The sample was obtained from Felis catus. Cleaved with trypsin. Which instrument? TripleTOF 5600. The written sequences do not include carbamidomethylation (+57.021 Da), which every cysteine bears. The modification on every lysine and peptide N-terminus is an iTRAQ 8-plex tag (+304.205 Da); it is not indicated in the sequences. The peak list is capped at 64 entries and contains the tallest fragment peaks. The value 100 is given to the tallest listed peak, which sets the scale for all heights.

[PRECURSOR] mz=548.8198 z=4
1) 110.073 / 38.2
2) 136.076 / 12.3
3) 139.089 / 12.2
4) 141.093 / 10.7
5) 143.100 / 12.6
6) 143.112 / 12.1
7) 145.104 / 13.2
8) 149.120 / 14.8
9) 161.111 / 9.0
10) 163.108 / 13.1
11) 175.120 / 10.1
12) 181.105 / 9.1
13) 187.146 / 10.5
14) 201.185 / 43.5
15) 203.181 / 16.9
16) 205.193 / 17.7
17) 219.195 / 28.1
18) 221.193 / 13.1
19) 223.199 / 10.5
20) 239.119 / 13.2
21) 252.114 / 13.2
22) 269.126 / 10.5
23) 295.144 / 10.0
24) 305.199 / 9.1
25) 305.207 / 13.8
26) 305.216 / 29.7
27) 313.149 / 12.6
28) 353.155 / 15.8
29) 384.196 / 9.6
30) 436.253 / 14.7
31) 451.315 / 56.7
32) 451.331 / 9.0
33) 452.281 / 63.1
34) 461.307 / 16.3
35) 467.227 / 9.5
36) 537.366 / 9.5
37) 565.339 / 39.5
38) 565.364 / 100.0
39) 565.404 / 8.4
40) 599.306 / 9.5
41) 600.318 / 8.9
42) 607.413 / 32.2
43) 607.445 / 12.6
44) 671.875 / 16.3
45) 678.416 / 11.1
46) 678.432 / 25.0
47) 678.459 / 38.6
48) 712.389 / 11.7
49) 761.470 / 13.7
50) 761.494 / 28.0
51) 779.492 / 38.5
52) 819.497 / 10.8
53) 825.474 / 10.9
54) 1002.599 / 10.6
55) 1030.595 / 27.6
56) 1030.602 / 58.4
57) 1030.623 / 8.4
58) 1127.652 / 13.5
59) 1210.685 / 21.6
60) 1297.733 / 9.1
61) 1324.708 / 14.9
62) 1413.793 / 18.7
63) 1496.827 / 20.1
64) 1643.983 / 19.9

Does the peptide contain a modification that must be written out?
No modifications to list.

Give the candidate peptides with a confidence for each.
FLITHNPTNATLNK
Estimated probability: 0.99

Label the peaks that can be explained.
565.364 b(2)+; 452.281 b(1)+; 1030.602 b(6)+; 451.315 y(1)+; 678.459 b(3)+; 779.492 b(4)+; 110.073 immonium H; 761.494 b(4)-H2O+; 678.432 y(3)+; 1210.685 b(8)-H2O+; 1496.827 b(11)-H2O+; 1413.793 b(10)+; 671.875 b(9)++; 353.155 int(THN); 1324.708 b(9)-H2O+; 1127.652 b(7)+; 313.149 int(NPT); 1002.599 a(6)+; 537.366 a(2)+

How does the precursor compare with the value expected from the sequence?
The theoretical value, m/z 548.8216, yields a relative error of -3.4 ppm.

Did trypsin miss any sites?
The peptide contains none.

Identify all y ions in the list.
y1 and y3.